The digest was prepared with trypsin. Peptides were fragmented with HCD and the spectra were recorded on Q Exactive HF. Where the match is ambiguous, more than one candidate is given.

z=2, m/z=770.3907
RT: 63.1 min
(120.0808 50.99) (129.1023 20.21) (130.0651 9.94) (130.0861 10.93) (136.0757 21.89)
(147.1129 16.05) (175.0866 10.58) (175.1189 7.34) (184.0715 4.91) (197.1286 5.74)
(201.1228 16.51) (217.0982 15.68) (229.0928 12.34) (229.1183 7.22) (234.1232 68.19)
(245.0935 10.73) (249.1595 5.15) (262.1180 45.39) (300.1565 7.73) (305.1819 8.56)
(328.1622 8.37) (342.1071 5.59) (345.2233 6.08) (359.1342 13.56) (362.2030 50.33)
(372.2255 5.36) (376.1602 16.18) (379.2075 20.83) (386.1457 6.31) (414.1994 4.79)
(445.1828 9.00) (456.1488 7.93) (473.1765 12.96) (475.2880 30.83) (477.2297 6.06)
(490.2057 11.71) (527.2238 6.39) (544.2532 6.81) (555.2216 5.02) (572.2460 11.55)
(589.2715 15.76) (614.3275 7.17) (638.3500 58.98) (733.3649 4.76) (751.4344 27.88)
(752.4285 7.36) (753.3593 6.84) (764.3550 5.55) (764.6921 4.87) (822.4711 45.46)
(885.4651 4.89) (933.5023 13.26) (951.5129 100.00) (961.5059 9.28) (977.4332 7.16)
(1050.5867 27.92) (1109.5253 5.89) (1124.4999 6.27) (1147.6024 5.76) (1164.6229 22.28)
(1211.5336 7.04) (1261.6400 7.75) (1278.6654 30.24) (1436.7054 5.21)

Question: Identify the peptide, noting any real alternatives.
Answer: NFNNVEAIYIGGTK [0.99]

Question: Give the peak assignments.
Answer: Imm-F = 120.0808, y1-H2O = 129.1023, y1-NH3 = 130.0861, Imm-Y = 136.0757, y1 = 147.1129, int(VE-CO) = 201.1228, int(NN) = 229.0928, int(VE) = 229.1183, a2 = 234.1232, b2-NH3 = 245.0935, b2 = 262.1180, int(VEA) = 300.1565, y3 = 305.1819, int(NNV) = 328.1622, b3-NH3 = 359.1342, y4 = 362.2030, b3 = 376.1602, int(NVEA) = 414.1994, b4-NH3 = 473.1765, y5 = 475.2880, b4 = 490.2057, b5-NH3 = 572.2460, b5 = 589.2715, y6 = 638.3500, y7 = 751.4344, y8 = 822.4711, y9-H2O = 933.5023, y9 = 951.5129, y10 = 1050.5867, y11-NH3 = 1147.6024, y11 = 1164.6229, y12-NH3 = 1261.6400, y12 = 1278.6654

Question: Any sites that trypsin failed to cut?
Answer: There are none.

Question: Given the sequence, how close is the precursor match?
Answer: Using the theoretical m/z of 770.3937, one obtains an error of -3.9 ppm.

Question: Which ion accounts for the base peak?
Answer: That's y9 at m/z 951.5129, in other words the last 9 residues (EAIYIGGTK), charge 1+.